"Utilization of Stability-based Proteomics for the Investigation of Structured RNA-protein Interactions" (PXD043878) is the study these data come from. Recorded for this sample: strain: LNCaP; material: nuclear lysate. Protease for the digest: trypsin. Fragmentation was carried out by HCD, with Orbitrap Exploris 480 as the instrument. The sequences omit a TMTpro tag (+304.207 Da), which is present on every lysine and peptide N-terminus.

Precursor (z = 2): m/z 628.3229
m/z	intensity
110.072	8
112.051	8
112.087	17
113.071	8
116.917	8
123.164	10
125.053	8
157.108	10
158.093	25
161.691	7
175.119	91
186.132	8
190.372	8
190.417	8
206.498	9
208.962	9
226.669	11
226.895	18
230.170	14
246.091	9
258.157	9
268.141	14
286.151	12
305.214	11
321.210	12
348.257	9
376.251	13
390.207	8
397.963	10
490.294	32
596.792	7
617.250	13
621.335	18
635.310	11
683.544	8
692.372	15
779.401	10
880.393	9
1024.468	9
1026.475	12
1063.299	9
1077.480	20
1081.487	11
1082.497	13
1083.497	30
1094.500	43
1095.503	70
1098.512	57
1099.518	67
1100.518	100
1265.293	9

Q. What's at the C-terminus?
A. It is arginine (R).

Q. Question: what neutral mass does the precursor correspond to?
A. 1254.631 Da = 2 × (m/z − 1.00728).

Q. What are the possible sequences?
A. ANMASSSQR
Confidence: 0.99
Close rivals: none

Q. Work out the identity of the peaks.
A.
175.12  y1
390.21  y3
635.31  y6
880.39  y8
376.25  b1
490.29  b2
621.34  b3
692.37  b4
779.40  b5
157.11  y1-H2O
158.09  y1-NH3
286.15  y2-NH3
348.26  a1
112.09  R-NH3 immonium
305.21  cleaved tag

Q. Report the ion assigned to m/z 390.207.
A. The peak at m/z 390.207 is assigned to y3, which represents the last 3 residues (SQR), charge 1+.

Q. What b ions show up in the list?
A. b1, b2, b3, b4 and b5.